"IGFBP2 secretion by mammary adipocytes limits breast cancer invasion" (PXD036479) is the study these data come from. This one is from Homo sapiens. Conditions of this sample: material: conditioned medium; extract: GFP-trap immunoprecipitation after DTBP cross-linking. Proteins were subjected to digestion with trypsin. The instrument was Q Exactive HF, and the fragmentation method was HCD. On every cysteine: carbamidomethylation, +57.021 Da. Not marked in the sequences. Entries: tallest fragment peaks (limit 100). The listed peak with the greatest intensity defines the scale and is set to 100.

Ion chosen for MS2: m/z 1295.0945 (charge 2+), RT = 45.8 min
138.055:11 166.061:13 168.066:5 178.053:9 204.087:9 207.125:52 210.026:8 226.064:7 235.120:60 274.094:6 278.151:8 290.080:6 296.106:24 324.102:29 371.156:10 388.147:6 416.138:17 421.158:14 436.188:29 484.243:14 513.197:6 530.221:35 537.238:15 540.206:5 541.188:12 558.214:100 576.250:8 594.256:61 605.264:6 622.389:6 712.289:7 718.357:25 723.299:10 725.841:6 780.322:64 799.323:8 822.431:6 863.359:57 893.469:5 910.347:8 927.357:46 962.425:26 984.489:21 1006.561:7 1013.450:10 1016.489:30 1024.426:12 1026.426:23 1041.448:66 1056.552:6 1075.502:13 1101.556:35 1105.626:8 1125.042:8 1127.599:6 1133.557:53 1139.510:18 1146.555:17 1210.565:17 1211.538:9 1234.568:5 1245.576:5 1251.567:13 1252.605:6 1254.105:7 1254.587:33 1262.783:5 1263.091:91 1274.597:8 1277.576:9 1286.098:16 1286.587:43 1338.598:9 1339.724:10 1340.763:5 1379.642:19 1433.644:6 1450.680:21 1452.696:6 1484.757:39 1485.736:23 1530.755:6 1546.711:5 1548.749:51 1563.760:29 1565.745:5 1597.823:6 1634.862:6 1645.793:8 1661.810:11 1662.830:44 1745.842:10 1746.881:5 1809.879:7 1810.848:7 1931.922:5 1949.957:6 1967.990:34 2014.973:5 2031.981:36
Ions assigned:
y3: 436.188
y4: 537.238
y5: 594.256
y6: 723.299
y7: 780.322
y8: 927.357
y9: 1026.426
y10: 1139.510
y12: 1338.598
y14: 1548.749
y15: 1661.810
y19: 2031.981
y19^2: 1016.489
y21^2: 1133.557
b2: 324.102
b3: 421.158
b4: 558.214
b6: 712.289
b7: 799.323
b9: 1041.448
b12: 1379.642
b13: 1450.680
b13^2: 725.841
b14: 1563.760
b15: 1662.830
b16: 1809.879
y5-H2O: 576.250
y8-CH4SO: 863.359
y9-CH4SO: 962.425
y11-CH4SO: 1146.555
y15-CH4SO: 1597.823
y19-CH4SO: 1967.990
y19-NH3: 2014.973
y19-CH4SO^2: 984.489
y21-CH4SO^2: 1101.556
y21-NH3^2: 1125.042
b4-H2O: 540.206
b8-H2O: 910.347
b13-NH3: 1433.644
b15-NH3: 1645.793
a2: 296.106
a4: 530.221
a9: 1013.450
parent-CH4SO^2: 1263.091
parent-H2O^2: 1286.098
parent-NH3^2: 1286.587
int(PH-CO): 207.125
int(PH): 235.120
int(CE): 290.080
int(PGSE): 371.156
int(PGSEL): 484.243
Peptide call: CYPHPGSELPLQALVM(+15.99)GEGTCEK
Confidence: 99%
Elemental formula: C110H173N29O37S3
Share of listed intensity explained: 75%
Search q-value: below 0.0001
From protein: Insulin-like growth factor-binding protein 2 (IGFBP2, P18065)
Taxon: Homo sapiens